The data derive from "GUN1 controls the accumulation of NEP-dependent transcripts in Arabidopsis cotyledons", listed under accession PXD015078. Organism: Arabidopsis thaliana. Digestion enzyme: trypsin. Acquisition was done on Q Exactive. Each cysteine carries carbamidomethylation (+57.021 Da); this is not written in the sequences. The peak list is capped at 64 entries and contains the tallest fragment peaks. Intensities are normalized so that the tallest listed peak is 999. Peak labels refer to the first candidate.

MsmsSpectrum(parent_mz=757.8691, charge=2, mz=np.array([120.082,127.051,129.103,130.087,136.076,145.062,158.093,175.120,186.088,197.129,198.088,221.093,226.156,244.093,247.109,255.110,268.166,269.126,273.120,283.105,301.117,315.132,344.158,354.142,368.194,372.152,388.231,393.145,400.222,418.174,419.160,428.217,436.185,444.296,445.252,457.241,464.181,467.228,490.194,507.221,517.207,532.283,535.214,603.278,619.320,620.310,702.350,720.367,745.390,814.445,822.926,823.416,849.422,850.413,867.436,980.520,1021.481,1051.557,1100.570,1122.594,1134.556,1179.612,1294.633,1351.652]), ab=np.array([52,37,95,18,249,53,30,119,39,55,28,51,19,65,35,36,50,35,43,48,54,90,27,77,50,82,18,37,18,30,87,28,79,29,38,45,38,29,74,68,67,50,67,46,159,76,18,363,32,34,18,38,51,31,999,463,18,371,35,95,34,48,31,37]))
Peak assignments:
mz,ion
175.120,y1
388.231,y4
445.252,y5
532.283,y6
619.320,y7
720.367,y8
867.436,y9
980.520,y10
1051.557,y11
1122.594,y12
1179.612,y13
1294.633,y14
1351.652,y15
221.093,b2
393.145,b4
464.181,b5
535.214,b6
158.093,y1-NH3
702.350,y8-H2O
849.422,y9-H2O
850.413,y9-NH3
517.207,b6-H2O
436.185,a5
507.221,a6
127.051,int. SG-H2O
145.062,int. SG
244.093,int. N[Deamidated]GA
301.117,int. GN[Deamidated]GA
315.132,int. N[Deamidated]GAA
120.082,F immonium
136.076,Y immonium
Putative IDs:
  YGN[Deamidated]GAAIFTSSGAAAR (prob. 99%)
PTMs: deamidation on N3
Calculated mass: 1513.7161 Da
Precursor error: +5.0 ppm
Intensity explained: 74%
Bond coverage: 13 of 15
Residues whose order the peaks leave open: none